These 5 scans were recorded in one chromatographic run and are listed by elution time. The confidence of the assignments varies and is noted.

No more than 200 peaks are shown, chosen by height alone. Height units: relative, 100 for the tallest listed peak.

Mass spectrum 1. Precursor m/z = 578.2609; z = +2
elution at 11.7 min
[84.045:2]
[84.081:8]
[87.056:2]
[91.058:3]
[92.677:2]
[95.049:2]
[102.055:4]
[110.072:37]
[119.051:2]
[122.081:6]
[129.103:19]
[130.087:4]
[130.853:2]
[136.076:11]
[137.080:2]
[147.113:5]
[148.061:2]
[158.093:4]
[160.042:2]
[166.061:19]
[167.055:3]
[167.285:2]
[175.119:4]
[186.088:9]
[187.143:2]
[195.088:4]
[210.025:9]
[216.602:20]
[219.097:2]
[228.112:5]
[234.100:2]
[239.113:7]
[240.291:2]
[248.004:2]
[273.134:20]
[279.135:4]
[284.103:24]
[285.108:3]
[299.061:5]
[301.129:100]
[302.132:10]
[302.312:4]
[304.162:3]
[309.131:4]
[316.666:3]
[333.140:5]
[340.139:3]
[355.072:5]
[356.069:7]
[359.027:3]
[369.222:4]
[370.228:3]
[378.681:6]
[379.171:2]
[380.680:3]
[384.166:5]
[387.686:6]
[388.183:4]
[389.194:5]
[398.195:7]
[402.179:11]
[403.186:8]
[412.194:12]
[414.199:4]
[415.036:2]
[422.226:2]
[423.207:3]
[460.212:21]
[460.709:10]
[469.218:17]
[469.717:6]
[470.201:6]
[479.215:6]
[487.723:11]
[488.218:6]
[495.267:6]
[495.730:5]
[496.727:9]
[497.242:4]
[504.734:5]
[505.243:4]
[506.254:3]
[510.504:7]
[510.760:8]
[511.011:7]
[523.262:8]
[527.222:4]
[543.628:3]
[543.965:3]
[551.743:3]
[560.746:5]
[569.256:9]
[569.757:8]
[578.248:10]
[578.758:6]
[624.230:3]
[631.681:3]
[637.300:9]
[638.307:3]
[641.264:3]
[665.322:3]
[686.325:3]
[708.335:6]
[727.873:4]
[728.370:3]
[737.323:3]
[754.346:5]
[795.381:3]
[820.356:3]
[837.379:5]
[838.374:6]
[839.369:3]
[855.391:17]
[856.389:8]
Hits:
1. YHTINGHNAE (0.99)
Cleavages seen: 9 of 9
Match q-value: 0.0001
Measured neutral mass: 1154.507 Da
Order not fixed by the main ion series: none
Ions assigned: y1 +E (148.06), y2 +A (219.10), y3 +N (333.14), y4 +H (470.20), y5 +G (527.22), y6 +N (641.26), y7 +I (754.35), y8 +T (855.39), y9++ +H (496.73), b2 +YH (301.13), b3 +T (402.18), b6 +ING (686.33), b7++ +H (412.19), b8++ +N (469.22), b9++ +A (504.73), y6-NH3 (624.23), y7-NH3 (737.32), y8-H2O (837.38), y8-NH3 (838.37), y9-H2O++ (487.72), y9-NH3++ (488.22), b3-H2O (384.17), b8-H2O++ (460.21), b9-H2O++ (495.73), a2 (273.13), precursor-H2O++ (569.26), int. NA-CO (158.09), int. NA (186.09), int. GH (195.09), int. HT (239.11), int. NGH (309.13), E-H2O immonium (84.05), N immonium (87.06), E immonium (102.06), H immonium (110.07), Y immonium (136.08), Y immonium 13C (137.08), b2 13C (302.13), b8++ 13C (469.72), precursor-H2O++ 13C (569.76), y8 13C (856.39)

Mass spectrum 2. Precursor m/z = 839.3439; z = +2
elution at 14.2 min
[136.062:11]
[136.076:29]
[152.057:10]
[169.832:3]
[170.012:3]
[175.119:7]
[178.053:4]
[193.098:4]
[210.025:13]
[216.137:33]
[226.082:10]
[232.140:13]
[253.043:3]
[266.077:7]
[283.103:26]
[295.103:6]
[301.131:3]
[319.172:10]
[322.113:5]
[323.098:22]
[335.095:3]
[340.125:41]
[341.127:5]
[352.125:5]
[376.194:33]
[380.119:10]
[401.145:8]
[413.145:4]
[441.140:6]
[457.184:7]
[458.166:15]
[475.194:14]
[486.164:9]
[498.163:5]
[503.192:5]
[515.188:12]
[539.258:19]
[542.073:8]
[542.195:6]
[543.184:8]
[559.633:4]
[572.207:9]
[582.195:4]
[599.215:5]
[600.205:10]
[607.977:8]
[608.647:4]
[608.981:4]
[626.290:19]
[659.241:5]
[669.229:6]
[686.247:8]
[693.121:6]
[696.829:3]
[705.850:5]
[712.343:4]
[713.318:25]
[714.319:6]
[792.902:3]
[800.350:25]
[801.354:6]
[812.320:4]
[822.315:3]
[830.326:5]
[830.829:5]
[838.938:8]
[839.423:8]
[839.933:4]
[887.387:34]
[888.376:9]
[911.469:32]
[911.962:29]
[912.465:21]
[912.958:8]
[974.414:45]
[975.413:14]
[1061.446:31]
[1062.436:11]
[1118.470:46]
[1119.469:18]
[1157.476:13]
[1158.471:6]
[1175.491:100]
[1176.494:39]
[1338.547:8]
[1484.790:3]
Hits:
1. N(-17.03)QGGYGGSSSSSSYGSGR (0.55)
2. NQ(-17.03)GGYGGSSSSSSYGSGR (0.20)
The doubt is over which residue is modified.
Measured neutral mass: 1676.673 Da
Ions assigned (top candidate): y1 +R (175.12), y2 +G (232.14), y3 +S (319.17), y4 +G (376.19), y5 +Y (539.26), y6 +S (626.29), y7 +S (713.32), y8 +S (800.35), y9 +S (887.39), y10 +S (974.41), y11 +S (1061.45), y12 +G (1118.47), y13 +G (1175.49), y14 +Y (1338.55), b2 +N(-17.03)Q (226.08), b3 +G (283.10), b4 +G (340.13), b5 +Y (503.19), y13-H2O (1157.48), b3-NH3 (266.08), b4-H2O (322.11), b4-NH3 (323.10), b5-NH3 (486.16), b6-H2O (542.20), b6-NH3 (543.18), b7-H2O (599.22), b7-NH3 (600.21), b8-H2O (686.25), a5 (475.19), precursor-H2O++ (830.33), Y immonium (136.08), b4 13C (341.13), y7 13C (714.32), y8 13C (801.35), precursor-H2O++ 13C (830.83), y10 13C (975.41), y12 13C (1119.47), y13-H2O 13C (1158.47), y13 13C (1176.49)

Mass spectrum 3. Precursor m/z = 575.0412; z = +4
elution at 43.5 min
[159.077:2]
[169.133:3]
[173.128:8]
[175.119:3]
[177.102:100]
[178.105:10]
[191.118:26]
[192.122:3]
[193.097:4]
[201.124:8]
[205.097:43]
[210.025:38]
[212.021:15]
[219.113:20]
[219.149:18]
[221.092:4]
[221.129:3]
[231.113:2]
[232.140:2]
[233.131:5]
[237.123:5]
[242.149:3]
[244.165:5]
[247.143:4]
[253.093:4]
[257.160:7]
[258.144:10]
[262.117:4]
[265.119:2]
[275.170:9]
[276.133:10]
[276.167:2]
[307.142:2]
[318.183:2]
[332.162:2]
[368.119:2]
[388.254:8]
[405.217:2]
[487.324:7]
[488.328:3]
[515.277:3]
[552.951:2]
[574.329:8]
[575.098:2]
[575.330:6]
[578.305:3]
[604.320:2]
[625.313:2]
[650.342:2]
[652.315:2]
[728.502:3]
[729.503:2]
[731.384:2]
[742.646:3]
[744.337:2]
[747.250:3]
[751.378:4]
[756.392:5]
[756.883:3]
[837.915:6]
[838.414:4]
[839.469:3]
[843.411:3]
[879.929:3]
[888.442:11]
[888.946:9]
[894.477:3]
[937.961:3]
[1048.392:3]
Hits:
1. GFAFVTFDDH(+15.99)DSVDKIVIQK (0.30)
Measured neutral mass: 2296.136 Da
Ions assigned: y2 +QK (275.17), y3 +I (388.25), y4 +V (487.32), y4++ (244.17), y6 +KI (728.50), y14++ (837.92), y15++ +T (888.44), b2 +GF (205.10), b3 +A (276.13), y2-H2O (257.16), y2-NH3 (258.14), y15-NH3++ (879.93), a2 (177.10), int. VT-CO (173.13), int. FA-CO (191.12), int. VT (201.12), int. FA (219.11), int. FV-CO (219.15), int. IQ (242.15), int. FV (247.14), int. AFV (318.18), a2 13C (178.11), int. FA-CO 13C (192.12), y4 13C (488.33), y6 13C (729.50), y14++ 13C (838.41), y15++ 13C (888.95)

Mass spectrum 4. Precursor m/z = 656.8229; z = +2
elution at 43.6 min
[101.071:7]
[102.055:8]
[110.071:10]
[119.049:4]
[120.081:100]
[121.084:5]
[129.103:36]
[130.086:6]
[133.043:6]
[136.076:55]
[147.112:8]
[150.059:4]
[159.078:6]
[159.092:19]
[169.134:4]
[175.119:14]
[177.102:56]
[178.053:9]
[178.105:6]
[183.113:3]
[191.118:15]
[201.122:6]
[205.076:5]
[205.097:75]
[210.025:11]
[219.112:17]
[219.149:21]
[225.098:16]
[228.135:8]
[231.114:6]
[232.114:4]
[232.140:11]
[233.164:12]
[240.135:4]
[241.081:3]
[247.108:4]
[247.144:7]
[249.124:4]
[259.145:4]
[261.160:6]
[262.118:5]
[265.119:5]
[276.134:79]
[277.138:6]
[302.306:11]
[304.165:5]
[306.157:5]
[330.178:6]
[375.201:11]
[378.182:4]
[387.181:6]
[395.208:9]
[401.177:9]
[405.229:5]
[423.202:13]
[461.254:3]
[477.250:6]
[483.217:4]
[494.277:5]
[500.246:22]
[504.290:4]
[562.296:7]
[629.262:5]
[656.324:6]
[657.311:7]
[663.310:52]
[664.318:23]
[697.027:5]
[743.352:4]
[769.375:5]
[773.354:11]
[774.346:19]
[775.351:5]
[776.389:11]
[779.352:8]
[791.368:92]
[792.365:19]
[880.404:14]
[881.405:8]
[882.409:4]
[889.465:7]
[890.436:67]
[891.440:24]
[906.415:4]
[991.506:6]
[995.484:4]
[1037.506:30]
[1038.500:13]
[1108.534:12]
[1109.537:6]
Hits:
1. GFAFVQYVN(-17.03)ER (0.40)
Measured neutral mass: 1311.631 Da
Ions assigned: y1 +R (175.12), y2 +E (304.17), y3 +N(-17.03) (401.18), y4 +V (500.25), y5 +Y (663.31), y6 +Q (791.37), y7 +V (890.44), y8 +F (1037.51), y9 +A (1108.53), b2 +GF (205.10), b3 +A (276.13), b4 +F (423.20), y4-NH3 (483.22), y6-H2O (773.35), y6-NH3 (774.35), y6-H2O++ (387.18), a2 (177.10), a4 (395.21), int. FA-CO (191.12), int. FA (219.11), int. FV-CO (219.15), int. VQ (228.14), int. FV (247.14), int. FVQ (375.20), Q immonium (101.07), E immonium (102.06), F immonium (120.08), Y immonium (136.08), F immonium 13C (121.08), a2 13C (178.11), b3 13C (277.14), y5 13C (664.32), y6-NH3 13C (775.35), y6 13C (792.37), y7 13C (891.44), y9 13C (1109.54)

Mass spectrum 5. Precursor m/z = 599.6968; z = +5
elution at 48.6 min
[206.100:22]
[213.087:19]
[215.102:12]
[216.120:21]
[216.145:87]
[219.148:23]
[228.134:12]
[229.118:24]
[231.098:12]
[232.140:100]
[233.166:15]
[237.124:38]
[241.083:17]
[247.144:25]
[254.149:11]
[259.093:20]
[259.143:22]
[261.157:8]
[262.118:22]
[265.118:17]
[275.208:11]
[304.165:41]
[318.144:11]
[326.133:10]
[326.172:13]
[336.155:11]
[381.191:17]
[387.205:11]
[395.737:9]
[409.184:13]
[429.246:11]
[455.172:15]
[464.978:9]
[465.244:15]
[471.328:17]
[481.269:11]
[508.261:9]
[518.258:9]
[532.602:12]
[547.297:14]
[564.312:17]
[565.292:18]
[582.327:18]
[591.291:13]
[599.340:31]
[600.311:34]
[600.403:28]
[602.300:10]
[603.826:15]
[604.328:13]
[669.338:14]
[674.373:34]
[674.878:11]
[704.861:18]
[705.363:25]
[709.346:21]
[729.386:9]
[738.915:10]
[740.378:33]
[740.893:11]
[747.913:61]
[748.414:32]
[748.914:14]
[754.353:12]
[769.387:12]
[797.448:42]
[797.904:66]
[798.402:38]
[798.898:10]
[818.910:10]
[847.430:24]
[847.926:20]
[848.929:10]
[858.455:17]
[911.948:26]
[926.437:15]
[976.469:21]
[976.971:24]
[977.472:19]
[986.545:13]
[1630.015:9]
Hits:
1. GFGFVTYATVEEVDAAMNARPH(+57.02)KVDGR (0.25)
2. GFGFVTYATVEEVDAAMNARPHKVD(+57.02)GR (0.05)
The doubt is over which residue is modified.
Measured neutral mass: 2993.448 Da
Ions assigned (top candidate): y2 +GR (232.14), y10++ (603.83), y11++ +M (669.34), y12++ +A (704.86), y13++ +A (740.38), y14++ +D (797.90), y15++ +V (847.43), y15+++ (565.29), y16++ +E (911.95), y17++ +E (976.47), b3 +GFG (262.12), b4 +F (409.18), b5 +V (508.26), b6-H2O (591.29), b7-H2O (754.35), b9-H2O (926.44), a4 (381.19), int. GFV (304.17), int. TYA-H2O (318.14), int. TYA (336.16), y10++ 13C (604.33), y12++ 13C (705.36), y14++ 13C (798.40), y14++ 13C2 (798.90), y15++ 13C (847.93), y17++ 13C (976.97), y17++ 13C2 (977.47)

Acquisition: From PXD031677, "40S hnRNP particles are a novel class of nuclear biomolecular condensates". Species of origin: Homo sapiens. The peptides result from digestion with trypsin.